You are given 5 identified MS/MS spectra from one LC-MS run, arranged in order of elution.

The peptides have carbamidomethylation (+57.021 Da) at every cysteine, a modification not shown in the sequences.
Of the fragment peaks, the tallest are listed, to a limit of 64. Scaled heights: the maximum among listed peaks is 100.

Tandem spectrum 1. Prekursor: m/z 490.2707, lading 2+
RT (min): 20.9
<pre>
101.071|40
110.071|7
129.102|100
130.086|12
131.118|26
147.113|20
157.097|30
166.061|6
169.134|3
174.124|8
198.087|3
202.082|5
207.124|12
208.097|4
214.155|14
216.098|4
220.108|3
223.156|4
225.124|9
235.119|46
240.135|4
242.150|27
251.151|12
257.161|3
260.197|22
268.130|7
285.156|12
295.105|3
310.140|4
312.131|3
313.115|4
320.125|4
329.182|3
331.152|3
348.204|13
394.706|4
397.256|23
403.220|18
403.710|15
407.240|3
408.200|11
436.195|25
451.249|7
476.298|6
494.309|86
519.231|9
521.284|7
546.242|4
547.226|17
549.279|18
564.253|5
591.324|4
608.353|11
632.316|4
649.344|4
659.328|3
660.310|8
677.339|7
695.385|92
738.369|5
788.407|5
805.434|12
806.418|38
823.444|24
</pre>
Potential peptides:
1. [+43.0058]-LQSNPHLK	0.99
Modified residues: carbamylation on the N-terminus; Precursor error: +2.2 ppm; Bonds covered: 7 of 7; From protein: Aminoacylase-1 (ACY1, Q03154)
Peaks accounted for:
129.10 a1
695.39 y6
494.31 y4
235.12 internal PH
101.07 imm. Q
806.42 y7-17
157.10 b1
436.20 internal SNPH
823.44 y7
397.26 y3
260.20 y2
147.11 y1
403.22 y7-18^2+
403.71 y7-17^2+
348.20 internal PHL
130.09 y1-17
207.12 internal PH-28
251.15 internal HL
805.43 y7-18
285.16 b2
608.35 y5
268.13 b2-17
110.07 imm. H
476.30 y4-18
202.08 internal SN
216.10 internal QS
591.32 y5-17
223.16 internal HL-28
198.09 internal QS-18
257.16 a2

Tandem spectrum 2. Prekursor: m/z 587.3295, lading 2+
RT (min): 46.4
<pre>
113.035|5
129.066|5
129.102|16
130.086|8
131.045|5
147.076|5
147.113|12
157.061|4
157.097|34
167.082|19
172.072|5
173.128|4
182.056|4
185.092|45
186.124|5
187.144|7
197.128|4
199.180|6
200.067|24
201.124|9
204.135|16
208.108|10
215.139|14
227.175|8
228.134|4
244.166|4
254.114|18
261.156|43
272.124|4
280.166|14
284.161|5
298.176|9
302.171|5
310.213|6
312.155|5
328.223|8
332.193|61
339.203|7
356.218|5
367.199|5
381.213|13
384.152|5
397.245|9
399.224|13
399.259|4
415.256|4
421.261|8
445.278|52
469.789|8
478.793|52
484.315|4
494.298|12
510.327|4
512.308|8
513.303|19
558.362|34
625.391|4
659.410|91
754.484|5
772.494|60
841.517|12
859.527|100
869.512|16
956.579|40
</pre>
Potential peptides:
1. [+43.0058]-SSPSLTILAGGK	0.99
Modified residues: carbamylation on the N-terminus; Precursor error: +3.7 ppm; Bonds covered: 11 of 11; From protein: Delta-1-pyrroline-5-carboxylate dehydrogenase, mitochondrial (ALDH4A1, P30038)
Peaks accounted for:
859.53 y9
659.41 y7
332.19 y4
772.49 y8
445.28 y5
478.79 y10^2+
185.09 internal SP
261.16 y3
956.58 y10
558.36 y6
157.10 internal SP-28
200.07 b2-18
513.30 y11-18^2+
167.08 internal SP-18
254.11 internal SPS-18
129.10 y1-18
204.14 y2
215.14 internal LT
280.17 internal PSL-18
399.22 internal PSLT
841.52 y9-18
147.11 y1
201.12 internal SL
298.18 internal PSL
421.26 y9-18^2+
469.79 y10-18^2+
328.22 internal LTI
130.09 y1-17
512.31 internal PSLTI
227.18 internal IL
187.14 internal LT-28
310.21 internal LTI-18
199.18 internal IL-28
131.05 b1
186.12 y2-18
129.07 internal AG
754.48 y8-18
302.17 internal SLT
384.15 b4-18
284.16 internal SLT-18
272.12 internal SPS
173.13 internal SL-28
399.26 internal TILA
415.26 internal SLTI
625.39 internal PSLTIL
197.13 internal LT-18

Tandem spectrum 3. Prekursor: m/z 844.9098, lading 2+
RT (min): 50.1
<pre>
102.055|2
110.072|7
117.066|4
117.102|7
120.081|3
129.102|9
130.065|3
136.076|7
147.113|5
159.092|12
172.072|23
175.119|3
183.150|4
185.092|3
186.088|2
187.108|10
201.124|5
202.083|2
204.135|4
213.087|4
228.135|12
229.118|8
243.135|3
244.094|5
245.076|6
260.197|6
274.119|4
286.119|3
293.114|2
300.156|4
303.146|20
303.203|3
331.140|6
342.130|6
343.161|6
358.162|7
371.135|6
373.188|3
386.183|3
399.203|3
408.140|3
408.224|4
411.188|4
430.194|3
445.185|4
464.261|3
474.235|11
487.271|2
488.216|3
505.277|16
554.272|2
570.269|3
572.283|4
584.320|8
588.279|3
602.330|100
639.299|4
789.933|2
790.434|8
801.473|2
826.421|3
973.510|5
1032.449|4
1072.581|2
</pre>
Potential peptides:
1. VQDSWVTNGVPPGFGK picked at isotope +1	0.90
Modified residues: none; Bonds covered: 10 of 15; From protein: Dimethylglycine dehydrogenase, mitochondrial (DMGDH, Q9UI17)
Peaks accounted for:
602.33 y6
172.07 internal NG
505.28 y5
228.14 b2
159.09 imm. W
474.24 internal SWVT
187.11 y2-17
129.10 y1-18
343.16 b3
244.09 internal QD
973.51 y10
147.11 y1
201.12 internal VT
408.22 y4
204.14 y2
274.12 internal SW
120.08 imm. F
430.19 b4
399.20 internal PPGF
488.22 internal DSWV
373.19 internal SWV
1072.58 y11

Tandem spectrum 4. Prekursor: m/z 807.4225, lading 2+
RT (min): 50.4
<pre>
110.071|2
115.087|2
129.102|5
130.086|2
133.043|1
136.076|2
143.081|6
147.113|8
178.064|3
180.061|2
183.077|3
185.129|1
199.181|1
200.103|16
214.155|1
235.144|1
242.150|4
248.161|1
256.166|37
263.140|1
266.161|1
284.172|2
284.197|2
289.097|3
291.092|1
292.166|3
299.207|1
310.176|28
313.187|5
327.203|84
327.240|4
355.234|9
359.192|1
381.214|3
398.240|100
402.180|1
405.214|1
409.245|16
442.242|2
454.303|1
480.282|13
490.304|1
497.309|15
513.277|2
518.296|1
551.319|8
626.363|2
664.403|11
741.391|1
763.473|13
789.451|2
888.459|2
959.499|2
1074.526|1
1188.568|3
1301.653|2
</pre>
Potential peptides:
1. AQIINDAFN[+0.9840]LASAHK	0.99
Modified residues: deamidation on N9; Precursor error: +5.9 ppm; Bonds covered: 12 of 14; From protein: Aminopeptidase N (ANPEP, P15144)
Peaks accounted for:
409.25 b4-17
200.10 b2
147.11 y1
129.10 y1-18
313.19 b3
183.08 b2-17
1188.57 y11
442.24 y4
513.28 y5
284.17 y2
888.46 y8
110.07 imm. H
1301.65 y12
626.36 y6
130.09 y1-17
959.50 y9
266.16 y2-18
741.39 y7
1074.53 y10

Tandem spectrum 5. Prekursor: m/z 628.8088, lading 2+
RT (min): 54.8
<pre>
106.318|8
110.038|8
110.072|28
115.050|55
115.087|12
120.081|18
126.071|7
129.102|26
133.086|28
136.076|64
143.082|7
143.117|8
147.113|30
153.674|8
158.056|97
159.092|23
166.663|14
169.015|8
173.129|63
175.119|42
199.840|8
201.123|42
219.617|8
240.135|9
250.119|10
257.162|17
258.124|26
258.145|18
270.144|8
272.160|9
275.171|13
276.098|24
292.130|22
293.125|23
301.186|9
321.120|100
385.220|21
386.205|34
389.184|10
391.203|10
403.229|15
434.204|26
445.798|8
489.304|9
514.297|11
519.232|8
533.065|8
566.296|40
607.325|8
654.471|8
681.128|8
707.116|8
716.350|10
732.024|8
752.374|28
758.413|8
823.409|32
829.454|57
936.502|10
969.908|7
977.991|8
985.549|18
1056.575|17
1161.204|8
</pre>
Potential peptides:
1. [+43.0058]-NYLAWYQQK	0.99
Modified residues: carbamylation on the N-terminus; Precursor error: +3.6 ppm; Bonds covered: 8 of 8
Peaks accounted for:
321.12 b2
158.06 b1
136.08 imm. Y
566.30 y4
386.21 y3-17
823.41 y6
147.11 y1
752.37 y5
434.20 b3
129.10 y1-18
258.12 internal AW
293.13 a2
159.09 imm. W
292.13 internal YQ
385.22 y3-18
258.15 y2-17
257.16 y2-18
403.23 y3
275.17 y2
936.50 y7
Probably co-isolated: SLAGVANQLLDR, charge 2, m/z 628.85; its peaks: y1 175.12, b2 201.12, b3 272.16, y6 758.41, y7 829.45, y9 985.55, y10 1056.58

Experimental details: The sample was sourced from Homo sapiens. Sample details: clinical group: histologically normal; time: adult; material: kidney; extract: basic reversed-phase peptide fractionation; method: basic reversed-phase fractionation, LTQ Orbitrap Velos; fraction: 17. Digestion of the proteins employed trypsin. The technique used to fragment the peptides was HCD.